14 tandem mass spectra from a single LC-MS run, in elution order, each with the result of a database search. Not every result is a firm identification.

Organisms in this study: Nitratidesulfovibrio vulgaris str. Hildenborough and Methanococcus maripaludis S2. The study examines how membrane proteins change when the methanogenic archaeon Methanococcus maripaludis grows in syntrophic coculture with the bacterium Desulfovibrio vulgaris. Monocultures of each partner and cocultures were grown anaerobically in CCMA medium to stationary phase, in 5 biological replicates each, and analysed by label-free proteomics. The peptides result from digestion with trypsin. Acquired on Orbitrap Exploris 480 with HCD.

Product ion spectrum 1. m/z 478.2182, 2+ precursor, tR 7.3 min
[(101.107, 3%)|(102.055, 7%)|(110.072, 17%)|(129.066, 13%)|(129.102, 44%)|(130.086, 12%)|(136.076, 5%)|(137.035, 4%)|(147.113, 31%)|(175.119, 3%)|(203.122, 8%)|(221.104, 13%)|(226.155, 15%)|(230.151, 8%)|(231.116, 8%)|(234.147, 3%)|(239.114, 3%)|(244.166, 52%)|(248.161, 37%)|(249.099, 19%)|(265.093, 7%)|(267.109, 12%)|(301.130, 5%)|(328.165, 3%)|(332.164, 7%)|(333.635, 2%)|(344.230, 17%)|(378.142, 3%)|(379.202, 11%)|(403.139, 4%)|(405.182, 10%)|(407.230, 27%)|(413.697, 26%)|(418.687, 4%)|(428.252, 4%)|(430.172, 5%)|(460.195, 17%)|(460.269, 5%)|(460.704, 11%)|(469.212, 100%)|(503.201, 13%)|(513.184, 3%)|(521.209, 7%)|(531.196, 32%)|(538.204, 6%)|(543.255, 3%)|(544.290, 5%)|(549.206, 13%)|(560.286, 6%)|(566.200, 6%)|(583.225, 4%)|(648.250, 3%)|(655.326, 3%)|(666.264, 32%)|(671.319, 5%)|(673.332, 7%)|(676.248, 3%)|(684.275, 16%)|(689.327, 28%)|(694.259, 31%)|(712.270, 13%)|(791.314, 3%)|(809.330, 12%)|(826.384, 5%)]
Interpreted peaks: y1 (147.113), y2 (244.166), y3 (407.230), y4 (560.286), y5 (689.327), y6 (826.384), y6^2 (413.697), b2 (267.109), b4 (549.206), b5 (712.270), b6 (809.330), y1-H2O (129.102), y1-NH3 (130.086), y2-H2O (226.155), y4-NH3 (543.255), y5-H2O (671.319), y6-NH3^2 (405.182), b2-H2O (249.099), b3-H2O (378.142), b4-H2O (531.196), b5-H2O (694.259), b6-H2O (791.314), a1 (102.055), a2 (239.114), a4 (521.209), a5 (684.275), prec-H2O^2 (469.212), internal HEH(+15.99)Y (583.225), imm. K (101.107), imm. H (110.072), imm. Y (136.076)
Likeliest peptide: EHEH(+15.99)YPK
How sure: 0.75
Runners-up: another sequence or form - 0.25

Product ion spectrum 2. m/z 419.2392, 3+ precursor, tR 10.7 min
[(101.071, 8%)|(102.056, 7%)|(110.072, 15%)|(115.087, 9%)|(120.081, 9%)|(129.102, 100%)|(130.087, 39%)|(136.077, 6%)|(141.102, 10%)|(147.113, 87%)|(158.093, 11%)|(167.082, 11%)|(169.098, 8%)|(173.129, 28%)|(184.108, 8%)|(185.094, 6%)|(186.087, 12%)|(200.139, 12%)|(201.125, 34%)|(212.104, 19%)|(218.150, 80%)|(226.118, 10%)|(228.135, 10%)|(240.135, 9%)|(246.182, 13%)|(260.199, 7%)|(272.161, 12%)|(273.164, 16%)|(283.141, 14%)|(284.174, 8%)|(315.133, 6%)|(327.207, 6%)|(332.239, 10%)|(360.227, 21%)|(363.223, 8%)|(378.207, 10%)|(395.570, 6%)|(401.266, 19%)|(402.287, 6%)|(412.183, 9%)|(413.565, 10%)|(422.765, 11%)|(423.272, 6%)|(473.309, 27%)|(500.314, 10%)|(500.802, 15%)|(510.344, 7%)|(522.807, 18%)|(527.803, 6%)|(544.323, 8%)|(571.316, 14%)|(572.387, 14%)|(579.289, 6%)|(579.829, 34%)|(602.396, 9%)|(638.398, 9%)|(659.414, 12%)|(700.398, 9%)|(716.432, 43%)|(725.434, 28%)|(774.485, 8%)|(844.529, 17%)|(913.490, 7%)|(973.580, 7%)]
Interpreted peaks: y1 (147.113), y2 (246.182), y3 (360.227), y4 (473.309), y6 (659.414), y7 (716.432), y8 (844.529), y8^2 (422.765), y9 (973.580), y10^2 (522.807), y11^2 (579.829), b2 (212.104), b3 (283.141), b4 (412.183), y1-H2O (129.102), y1-NH3 (130.087), y11-NH3^2 (571.316), b6-H2O (579.289), a2 (184.108), prec-NH3^3 (413.565), internal NA-CO (158.093), internal NA (186.087), internal IN-CO (200.139), internal IN (228.135), internal NAE (315.133), imm. E (102.056)
Likeliest peptide: PNAEKGSVINVK
How sure: 0.99
Molecular formula: C54H94N16O18; Bonds covered: 10 of 11; Cleavage: one end was not made by the enzyme

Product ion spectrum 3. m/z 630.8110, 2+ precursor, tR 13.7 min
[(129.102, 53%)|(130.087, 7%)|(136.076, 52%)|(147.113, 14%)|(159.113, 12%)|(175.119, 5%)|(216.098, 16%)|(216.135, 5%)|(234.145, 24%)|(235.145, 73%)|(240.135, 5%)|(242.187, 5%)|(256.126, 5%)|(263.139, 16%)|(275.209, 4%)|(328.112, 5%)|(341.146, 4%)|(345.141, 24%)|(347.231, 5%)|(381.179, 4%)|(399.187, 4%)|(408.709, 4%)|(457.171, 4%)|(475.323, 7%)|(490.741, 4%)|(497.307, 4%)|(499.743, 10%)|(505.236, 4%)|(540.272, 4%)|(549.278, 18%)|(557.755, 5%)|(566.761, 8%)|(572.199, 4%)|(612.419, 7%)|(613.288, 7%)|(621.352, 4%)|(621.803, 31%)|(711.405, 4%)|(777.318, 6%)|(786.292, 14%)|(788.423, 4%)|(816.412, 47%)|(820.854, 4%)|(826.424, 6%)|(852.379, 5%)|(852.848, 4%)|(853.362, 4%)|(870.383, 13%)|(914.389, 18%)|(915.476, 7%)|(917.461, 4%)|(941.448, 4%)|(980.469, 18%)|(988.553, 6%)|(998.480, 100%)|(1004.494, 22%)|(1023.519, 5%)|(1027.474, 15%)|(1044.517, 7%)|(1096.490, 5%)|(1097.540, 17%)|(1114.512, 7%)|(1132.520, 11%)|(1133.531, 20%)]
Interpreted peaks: y1 (147.113), y2 (234.145), y3 (347.231), y4 (475.323), y8 (941.448), y9 (998.480), y9^2 (499.743), y10 (1097.540), y10^2 (549.278), b2 (263.139), b4 (457.171), b5 (572.199), b7 (786.292), b8 (914.389), b9 (1027.474), b10 (1114.512), b10^2 (557.755), y1-H2O (129.102), y1-NH3 (130.087), y2-H2O (216.135), y9-H2O (980.469), y9-H2O^2 (490.741), y10-H2O^2 (540.272), b9-H2O^2 (505.236), b10-H2O (1096.490), a2 (235.145), prec-H2O^2 (621.803), internal KI (242.187), imm. Y (136.076)
Likeliest peptide: YVGDDVDKISK, carrying a sodium ion in place of a proton (+21.982 Da) at an undetermined site
How sure: 0.90

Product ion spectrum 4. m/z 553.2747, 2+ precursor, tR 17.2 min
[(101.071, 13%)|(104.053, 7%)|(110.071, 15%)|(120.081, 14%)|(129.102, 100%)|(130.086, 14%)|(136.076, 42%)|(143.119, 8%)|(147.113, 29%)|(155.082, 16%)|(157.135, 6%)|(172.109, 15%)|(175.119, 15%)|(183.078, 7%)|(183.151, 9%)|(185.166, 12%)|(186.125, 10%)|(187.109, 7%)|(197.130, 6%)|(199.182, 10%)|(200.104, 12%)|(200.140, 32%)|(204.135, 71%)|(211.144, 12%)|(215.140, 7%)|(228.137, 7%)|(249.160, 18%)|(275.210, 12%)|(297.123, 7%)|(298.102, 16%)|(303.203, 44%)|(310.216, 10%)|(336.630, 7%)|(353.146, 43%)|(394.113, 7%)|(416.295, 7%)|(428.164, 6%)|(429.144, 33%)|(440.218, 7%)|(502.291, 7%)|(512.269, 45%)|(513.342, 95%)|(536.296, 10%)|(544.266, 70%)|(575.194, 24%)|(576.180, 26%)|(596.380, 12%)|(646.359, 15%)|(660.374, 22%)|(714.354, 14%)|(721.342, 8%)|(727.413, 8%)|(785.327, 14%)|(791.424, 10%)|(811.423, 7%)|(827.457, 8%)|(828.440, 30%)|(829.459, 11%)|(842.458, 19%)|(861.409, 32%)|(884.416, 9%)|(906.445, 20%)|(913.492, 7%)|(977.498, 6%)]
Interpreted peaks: y1 (147.113), y2 (204.135), y3 (303.203), y5 (513.342), y6 (660.374), y7 (791.424), y8 (906.445), y9 (977.498), b2 (200.104), y1-H2O (129.102), y1-NH3 (130.086), y2-H2O (186.125), y2-NH3 (187.109), y6-CH4SO (596.380), b2-NH3 (183.078), b3-H2O (297.123), b3-NH3 (298.102), b4-H2O (428.164), b4-NH3 (429.144), b5-H2O (575.194), b5-NH3 (576.180), b7-H2O (785.327), b8-H2O (884.416), a1 (101.071), a2 (172.109), prec-H2O^2 (544.266), internal PL-CO (183.151), internal PL (211.144), internal PLV (310.216), internal DMM(+15.99) (394.113), imm. M (104.053)
Likeliest peptide: QADMM(+15.99)PLVGK
How sure: 0.99
Molecular formula: C46H80N12O15S2; Bonds covered: 8 of 9; Cleavage: one end was not made by the enzyme

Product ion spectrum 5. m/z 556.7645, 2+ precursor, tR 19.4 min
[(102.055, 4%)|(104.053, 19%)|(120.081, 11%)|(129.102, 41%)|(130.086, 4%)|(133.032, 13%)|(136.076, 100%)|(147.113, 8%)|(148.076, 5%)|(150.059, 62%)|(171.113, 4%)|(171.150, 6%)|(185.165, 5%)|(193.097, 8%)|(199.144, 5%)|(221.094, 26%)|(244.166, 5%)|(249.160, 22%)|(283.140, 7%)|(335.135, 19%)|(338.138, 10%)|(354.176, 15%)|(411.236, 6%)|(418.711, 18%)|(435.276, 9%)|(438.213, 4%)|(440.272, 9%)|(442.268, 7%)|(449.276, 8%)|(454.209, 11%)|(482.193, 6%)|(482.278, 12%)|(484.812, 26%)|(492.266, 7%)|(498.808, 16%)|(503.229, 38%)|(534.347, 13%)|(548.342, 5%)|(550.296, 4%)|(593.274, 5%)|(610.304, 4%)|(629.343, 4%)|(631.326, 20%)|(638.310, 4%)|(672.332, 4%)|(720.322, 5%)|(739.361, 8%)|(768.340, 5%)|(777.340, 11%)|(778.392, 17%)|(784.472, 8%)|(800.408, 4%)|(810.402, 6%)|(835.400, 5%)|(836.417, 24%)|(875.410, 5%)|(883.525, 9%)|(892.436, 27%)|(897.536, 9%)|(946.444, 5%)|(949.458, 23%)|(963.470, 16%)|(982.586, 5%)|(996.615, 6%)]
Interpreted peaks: y1 (150.059), y6 (503.229), y7 (631.326), y10 (949.458), b2 (221.094), b3 (335.135), b5 (610.304), b6^2 (354.176), b7 (778.392), b8 (835.400), b9 (892.436), b10 (963.470), b5-NH3 (593.274), b9-NH3 (875.410), b9-NH3^2 (438.213), b10-NH3 (946.444), a2 (193.097), internal PAGG (283.140), imm. M (104.053), imm. F (120.081), imm. Y (136.076)
Likeliest peptide: YGNFKPAGGAM
How sure: 0.99
Molecular formula: C50H73N13O14S; Bonds covered: 10 of 10; Cleavage: one end was not made by the enzyme

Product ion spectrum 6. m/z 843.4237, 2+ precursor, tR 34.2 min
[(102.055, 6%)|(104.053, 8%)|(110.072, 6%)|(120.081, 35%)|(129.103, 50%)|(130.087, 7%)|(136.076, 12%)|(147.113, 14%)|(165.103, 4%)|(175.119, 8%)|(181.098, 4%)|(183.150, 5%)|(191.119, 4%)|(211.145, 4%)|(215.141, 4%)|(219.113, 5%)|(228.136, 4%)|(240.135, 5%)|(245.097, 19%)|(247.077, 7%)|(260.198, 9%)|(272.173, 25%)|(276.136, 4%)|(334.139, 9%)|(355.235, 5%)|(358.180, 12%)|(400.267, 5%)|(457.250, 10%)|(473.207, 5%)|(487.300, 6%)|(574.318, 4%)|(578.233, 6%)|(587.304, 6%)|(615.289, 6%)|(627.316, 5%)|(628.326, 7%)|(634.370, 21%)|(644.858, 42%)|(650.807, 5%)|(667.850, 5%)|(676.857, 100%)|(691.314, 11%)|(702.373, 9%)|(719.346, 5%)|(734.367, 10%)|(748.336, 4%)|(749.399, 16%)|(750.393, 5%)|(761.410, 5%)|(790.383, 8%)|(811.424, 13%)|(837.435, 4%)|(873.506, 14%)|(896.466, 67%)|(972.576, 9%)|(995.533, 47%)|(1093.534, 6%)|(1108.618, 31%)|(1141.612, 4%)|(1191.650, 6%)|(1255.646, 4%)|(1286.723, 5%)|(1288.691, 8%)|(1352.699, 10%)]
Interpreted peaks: y1 (175.119), y2 (272.173), y3 (400.267), y4 (487.300), y5 (634.370), y6 (749.399), y7 (896.466), y8 (995.533), y9 (1108.618), y10 (1255.646), y10^2 (628.326), y11 (1352.699), y11^2 (676.857), y12^2 (734.367), b2 (219.113), b3 (334.139), b5 (578.233), b6 (691.314), b7 (790.383), y10-CH4SO (1191.650), y11-CH4SO^2 (644.858), y11-H2O^2 (667.850), y12-CH4SO^2 (702.373), b6-CH4SO (627.316), a2 (191.119), prec-CH4SO^2 (811.424), internal PM(+15.99) (245.097), internal PM(+15.99)L (358.180), internal PM(+15.99)LV (457.250), internal DPM(+15.99)L (473.207), internal PM(+15.99)LVFD (719.346), imm. M (104.053), imm. F (120.081)
Likeliest peptide: FADPM(+15.99)LVFDFSKPR
How sure: 0.99
Molecular formula: C79H116N18O21S; Bonds covered: 12 of 13; Cleavage: one end was not made by the enzyme

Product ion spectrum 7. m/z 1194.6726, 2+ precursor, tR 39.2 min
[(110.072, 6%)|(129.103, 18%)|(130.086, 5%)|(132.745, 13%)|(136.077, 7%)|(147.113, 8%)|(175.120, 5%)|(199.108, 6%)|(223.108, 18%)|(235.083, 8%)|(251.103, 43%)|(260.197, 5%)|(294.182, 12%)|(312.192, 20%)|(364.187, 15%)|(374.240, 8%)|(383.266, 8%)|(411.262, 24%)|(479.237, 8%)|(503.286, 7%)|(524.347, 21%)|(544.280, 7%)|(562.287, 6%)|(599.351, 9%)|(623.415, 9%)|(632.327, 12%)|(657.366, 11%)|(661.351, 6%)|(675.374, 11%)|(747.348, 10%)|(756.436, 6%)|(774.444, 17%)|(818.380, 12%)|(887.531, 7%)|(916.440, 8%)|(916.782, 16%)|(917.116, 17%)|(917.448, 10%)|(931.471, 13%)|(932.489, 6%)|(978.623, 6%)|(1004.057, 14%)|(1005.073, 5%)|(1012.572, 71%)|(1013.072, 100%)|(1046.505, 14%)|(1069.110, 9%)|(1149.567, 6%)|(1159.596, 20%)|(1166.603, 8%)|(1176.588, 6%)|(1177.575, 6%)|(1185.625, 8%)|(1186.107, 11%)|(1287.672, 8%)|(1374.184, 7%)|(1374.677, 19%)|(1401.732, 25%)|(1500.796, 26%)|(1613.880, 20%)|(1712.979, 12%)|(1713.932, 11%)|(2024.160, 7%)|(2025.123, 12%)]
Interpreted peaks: y1 (147.113), y2 (260.197), y3 (374.240), y4 (503.286), y5 (632.327), y6 (747.348), y7 (818.380), y8 (931.471), y9 (1046.505), y10 (1159.596), y11 (1287.672), y12 (1401.732), y13 (1500.796), y14 (1613.880), y18 (2024.160), y18^2 (1012.572), y19^2 (1069.110), b2 (251.103), b3 (364.187), b5 (562.287), b6 (675.374), b7 (774.444), b8 (887.531), y1-H2O (129.103), y1-NH3 (130.086), y18-NH3^2 (1004.057), b5-H2O (544.280), b6-H2O (657.366), b7-H2O (756.436), a2 (223.108), internal PT (199.108), internal IPT-H2O (294.182), internal IPT (312.192), internal PTLV (411.262), internal PTLVI (524.347), internal PTLVIV (623.415), imm. Y (136.077), y18^2+i (1013.072)
Likeliest peptide: SYIPTLVIVNKIDLADEENLK via the M+1 peak
How sure: 0.90
Molecular formula: C108H179N25O35; Bonds covered: 18 of 20

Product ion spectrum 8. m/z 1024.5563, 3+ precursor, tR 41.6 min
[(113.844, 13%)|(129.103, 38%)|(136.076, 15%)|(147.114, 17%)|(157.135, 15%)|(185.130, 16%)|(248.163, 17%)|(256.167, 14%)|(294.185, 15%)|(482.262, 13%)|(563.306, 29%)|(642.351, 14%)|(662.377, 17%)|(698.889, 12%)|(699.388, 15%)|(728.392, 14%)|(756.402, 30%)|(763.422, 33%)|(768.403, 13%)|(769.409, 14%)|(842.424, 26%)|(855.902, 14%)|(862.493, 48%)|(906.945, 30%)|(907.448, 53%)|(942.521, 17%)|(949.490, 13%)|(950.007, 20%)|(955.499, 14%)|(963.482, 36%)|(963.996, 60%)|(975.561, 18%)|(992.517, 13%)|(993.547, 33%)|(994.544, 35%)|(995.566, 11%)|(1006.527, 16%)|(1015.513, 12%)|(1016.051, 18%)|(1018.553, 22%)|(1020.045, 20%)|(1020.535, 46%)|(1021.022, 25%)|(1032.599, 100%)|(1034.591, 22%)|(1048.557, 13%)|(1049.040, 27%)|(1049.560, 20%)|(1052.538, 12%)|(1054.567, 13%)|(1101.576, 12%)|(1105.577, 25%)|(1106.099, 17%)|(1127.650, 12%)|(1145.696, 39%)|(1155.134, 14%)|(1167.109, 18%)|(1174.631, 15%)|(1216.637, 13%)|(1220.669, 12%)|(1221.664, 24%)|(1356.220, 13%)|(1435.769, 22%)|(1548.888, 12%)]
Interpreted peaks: y1 (147.114), y2 (248.163), y5 (563.306), y6 (662.377), y7 (763.422), y8 (862.493), y9 (975.561), y10 (1032.599), y11 (1145.696), b11^2 (642.351), b12^2 (698.889), b13^2 (756.402), b15^2 (842.424), b16^2 (906.945), b17^2 (963.482), b18^2 (1020.045), b19^2 (1048.557), y1-H2O (129.103), y11-H2O (1127.650), prec-NH3^3 (1018.553), internal PVIDG (482.262), b12^2+i (699.388), b16^2+i (907.448)
Likeliest peptide: MDTENVKRLPVIDGDELLGIVTVSDITK via the M+1 peak
How sure: 0.99
Molecular formula: C133H228N34O46S; Bonds covered: 14 of 27

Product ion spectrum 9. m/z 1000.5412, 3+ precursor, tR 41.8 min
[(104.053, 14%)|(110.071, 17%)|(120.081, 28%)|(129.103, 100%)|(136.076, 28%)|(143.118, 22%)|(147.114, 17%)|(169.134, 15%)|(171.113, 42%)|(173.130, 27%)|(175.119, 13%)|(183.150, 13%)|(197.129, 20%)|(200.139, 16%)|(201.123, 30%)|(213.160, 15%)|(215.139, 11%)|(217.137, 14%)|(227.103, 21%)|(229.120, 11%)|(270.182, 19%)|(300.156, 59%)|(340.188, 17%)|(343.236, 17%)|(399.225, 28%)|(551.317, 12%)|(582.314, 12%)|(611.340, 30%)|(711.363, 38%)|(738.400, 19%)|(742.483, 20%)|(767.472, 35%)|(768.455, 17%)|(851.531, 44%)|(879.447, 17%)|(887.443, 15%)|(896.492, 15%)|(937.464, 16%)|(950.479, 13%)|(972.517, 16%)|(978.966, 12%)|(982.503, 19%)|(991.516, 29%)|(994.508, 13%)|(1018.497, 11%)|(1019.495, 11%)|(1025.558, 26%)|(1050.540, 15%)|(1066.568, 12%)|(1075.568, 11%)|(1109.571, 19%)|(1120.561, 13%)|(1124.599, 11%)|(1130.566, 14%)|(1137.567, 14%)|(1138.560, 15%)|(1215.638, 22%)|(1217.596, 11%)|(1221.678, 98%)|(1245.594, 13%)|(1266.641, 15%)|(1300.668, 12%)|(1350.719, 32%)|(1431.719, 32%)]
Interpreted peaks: y1 (147.114), y3 (343.236), y7 (767.472), y9 (1025.558), y11 (1221.678), y11^2 (611.340), y12 (1350.719), y23^2 (1300.668), b2 (171.113), b3 (300.156), b4 (399.225), b7 (738.400), b10 (1109.571), y1-H2O (129.103), a2 (143.118), prec-NH3^3 (994.508), internal PEI (340.188), internal PEIIE (582.314)
Likeliest peptide: AVEVPEIIEEPEISIEPVEEPVVEPVK via the M+1 peak
How sure: 0.99
Molecular formula: C136H220N28O47; Bonds covered: 11 of 26

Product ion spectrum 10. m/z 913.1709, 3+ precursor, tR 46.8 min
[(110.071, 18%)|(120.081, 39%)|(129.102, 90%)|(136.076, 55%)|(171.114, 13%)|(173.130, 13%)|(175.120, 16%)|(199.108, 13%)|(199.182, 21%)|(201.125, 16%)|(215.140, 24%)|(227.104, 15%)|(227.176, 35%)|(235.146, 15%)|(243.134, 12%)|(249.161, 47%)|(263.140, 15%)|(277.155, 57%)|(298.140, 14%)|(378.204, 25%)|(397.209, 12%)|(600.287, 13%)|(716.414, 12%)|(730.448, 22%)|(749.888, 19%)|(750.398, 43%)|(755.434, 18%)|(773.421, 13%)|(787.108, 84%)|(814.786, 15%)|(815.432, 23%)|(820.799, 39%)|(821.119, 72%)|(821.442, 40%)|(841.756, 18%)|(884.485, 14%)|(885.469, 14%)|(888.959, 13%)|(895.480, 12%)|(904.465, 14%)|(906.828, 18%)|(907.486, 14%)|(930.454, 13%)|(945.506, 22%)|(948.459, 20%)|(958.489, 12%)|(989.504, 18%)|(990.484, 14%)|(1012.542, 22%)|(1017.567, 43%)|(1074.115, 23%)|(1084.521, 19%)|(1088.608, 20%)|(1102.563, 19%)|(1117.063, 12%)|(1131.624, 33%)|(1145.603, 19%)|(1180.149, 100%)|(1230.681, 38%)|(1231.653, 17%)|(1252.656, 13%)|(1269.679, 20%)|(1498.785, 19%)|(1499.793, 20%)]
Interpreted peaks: y1 (175.120), y6 (730.448), y18^2 (1017.567), y19^2 (1074.115), y20^2 (1131.624), y21^2 (1180.149), y21^3 (787.108), y22^2 (1230.681), b2 (277.155), b3 (378.204), a2 (249.161), prec-H2O^3 (906.828), imm. F (120.081), imm. Y (136.076)
Likeliest peptide: YLTPDLGGNLKTFEVTEKIIESIR via the M+1 peak
How sure: 0.90
Molecular formula: C124H202N30O39; Bonds covered: 7 of 23

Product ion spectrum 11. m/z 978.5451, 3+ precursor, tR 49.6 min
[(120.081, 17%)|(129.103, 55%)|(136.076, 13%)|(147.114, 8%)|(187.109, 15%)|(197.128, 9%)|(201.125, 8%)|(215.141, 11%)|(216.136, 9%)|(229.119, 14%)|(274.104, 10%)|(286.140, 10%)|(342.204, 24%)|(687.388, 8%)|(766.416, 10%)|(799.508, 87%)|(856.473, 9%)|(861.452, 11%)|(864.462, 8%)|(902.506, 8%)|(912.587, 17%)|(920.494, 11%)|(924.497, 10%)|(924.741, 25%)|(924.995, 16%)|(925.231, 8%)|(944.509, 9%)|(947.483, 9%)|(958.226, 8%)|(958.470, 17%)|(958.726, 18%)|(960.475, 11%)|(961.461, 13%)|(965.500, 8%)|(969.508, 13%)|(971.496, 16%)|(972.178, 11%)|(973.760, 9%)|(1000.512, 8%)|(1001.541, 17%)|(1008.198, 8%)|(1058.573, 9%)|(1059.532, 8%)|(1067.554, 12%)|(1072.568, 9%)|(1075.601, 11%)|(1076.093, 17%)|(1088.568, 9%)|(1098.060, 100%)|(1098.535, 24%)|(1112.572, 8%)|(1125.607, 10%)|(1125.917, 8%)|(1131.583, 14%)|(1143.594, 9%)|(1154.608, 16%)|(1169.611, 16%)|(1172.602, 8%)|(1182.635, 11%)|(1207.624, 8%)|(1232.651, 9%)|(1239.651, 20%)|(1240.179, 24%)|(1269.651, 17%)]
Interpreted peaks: y7 (799.508), y8 (912.587), y18^2 (1075.601), y20^2 (1182.635), y21^2 (1239.651), b2 (229.119), b3 (342.204), b18^2 (1067.554), b10-H2O (1154.608), b11-H2O (1269.651), b21-NH3^2 (1207.624), a2 (201.125), imm. F (120.081)
Likeliest peptide: IDLLNDVNFKDIEEFSKIPSIITIR via the M+1 peak
How sure: 0.90
Molecular formula: C134H218N32O41; Bonds covered: 7 of 24

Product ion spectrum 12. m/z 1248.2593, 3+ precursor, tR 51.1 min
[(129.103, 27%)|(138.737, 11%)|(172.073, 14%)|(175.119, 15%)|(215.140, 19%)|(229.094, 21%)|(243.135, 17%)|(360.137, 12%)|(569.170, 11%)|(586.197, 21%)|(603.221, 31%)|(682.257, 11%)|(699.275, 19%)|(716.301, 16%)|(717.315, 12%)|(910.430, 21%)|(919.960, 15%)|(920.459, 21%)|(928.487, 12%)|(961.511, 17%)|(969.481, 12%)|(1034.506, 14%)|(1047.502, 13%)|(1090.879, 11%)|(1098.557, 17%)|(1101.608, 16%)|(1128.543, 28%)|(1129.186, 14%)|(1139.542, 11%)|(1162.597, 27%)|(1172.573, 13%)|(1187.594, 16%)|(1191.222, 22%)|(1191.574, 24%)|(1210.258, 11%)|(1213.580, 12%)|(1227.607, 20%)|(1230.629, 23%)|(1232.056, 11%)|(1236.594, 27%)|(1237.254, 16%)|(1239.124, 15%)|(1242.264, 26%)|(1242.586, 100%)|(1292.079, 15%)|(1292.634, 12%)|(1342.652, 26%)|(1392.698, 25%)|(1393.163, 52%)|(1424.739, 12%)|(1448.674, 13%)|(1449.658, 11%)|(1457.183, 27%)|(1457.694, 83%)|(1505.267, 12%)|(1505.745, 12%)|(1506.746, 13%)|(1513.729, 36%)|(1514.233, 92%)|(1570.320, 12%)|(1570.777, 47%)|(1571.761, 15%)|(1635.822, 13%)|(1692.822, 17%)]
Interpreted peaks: y1 (175.119), y7 (910.430), y15^2 (920.459), y17^2 (1034.506), y18^2 (1098.557), y20^2 (1227.607), y22^2 (1342.652), y23^2 (1393.163), y24^2 (1457.694), y25^2 (1514.233), y26^2 (1570.777), b2 (172.073), b3 (229.094), b4 (360.137), b6 (603.221), b7 (716.301), y24-H2O^2 (1448.674), y25-NH3^2 (1505.745), b6-NH3 (586.197), b7-NH3 (699.275), prec-H2O^3 (1242.264), prec-NH3^3 (1242.586), internal EI-CO (215.140), internal EI (243.135)
Likeliest peptide: NGGMNEIIETTEEEKEVSQ(+0.98)RLSEIDSWMLSMR
How sure: 0.45
Runners-up: another sequence or form - 0.55

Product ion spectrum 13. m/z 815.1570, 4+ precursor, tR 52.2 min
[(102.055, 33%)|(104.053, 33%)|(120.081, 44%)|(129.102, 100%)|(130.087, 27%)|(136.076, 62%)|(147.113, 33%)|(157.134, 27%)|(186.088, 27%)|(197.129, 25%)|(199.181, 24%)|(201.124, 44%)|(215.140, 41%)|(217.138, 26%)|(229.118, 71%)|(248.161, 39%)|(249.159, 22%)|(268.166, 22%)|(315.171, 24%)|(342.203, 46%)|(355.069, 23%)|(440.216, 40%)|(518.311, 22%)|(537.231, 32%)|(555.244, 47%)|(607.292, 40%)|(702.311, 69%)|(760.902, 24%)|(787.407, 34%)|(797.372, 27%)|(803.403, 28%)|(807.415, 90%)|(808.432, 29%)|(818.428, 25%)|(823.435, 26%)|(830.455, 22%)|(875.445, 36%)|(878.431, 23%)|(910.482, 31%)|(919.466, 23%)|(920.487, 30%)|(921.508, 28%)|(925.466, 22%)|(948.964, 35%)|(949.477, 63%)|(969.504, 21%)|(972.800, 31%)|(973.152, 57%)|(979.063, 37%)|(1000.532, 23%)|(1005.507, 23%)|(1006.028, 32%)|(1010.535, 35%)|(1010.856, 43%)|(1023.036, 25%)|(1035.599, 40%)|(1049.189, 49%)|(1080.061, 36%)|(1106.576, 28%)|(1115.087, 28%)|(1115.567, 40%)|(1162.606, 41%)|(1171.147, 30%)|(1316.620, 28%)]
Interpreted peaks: y1 (147.113), y2 (248.161), y5 (607.292), y7 (807.415), y8 (920.487), y10 (1162.606), y13^2 (760.902), y14^2 (818.428), y15^2 (875.445), y16^2 (948.964), y17^2 (1005.507), y23^2 (1316.620), y26^3 (972.800), b2 (229.118), b3 (342.203), b10 (1010.535), y1-H2O (129.102), y1-NH3 (130.087), a2 (201.124), imm. E (102.055), imm. F (120.081)
Likeliest peptide: LDIANVEGTPSEIFNDTEKELLSIETETK + a sodium ion in place of a proton (+21.982 Da) (site open)
How sure: 0.90

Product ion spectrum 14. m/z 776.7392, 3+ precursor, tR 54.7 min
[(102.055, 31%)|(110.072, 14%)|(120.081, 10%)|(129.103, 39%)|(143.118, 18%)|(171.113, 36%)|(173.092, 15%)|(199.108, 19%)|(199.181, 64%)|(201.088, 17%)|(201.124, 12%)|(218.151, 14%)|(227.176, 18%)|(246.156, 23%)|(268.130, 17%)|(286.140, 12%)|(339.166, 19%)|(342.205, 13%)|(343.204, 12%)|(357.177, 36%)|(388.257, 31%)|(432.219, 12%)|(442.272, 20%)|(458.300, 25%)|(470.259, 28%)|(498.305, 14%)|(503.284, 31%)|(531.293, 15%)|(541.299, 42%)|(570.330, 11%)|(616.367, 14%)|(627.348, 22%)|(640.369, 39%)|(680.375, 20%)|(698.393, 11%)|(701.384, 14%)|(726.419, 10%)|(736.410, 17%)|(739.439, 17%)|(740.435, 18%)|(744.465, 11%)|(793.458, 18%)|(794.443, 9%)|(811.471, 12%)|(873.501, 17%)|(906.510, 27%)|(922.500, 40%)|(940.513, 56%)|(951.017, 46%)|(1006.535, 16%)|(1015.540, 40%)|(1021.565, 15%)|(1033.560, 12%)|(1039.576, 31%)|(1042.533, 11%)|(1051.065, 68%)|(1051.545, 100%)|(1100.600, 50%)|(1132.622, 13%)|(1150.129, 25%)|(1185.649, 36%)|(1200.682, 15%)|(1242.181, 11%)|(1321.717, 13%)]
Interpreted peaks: y4 (458.300), y6 (736.410), y8 (906.510), b2 (227.176), y1-H2O (129.103), a2 (199.181), imm. F (120.081)
Likeliest peptide: LIGNDAFQEIDALGIFMPITK plus a sodium ion in place of a proton (+21.982 Da), site not determined
How sure: 0.40
Runners-up: another sequence or form - 0.60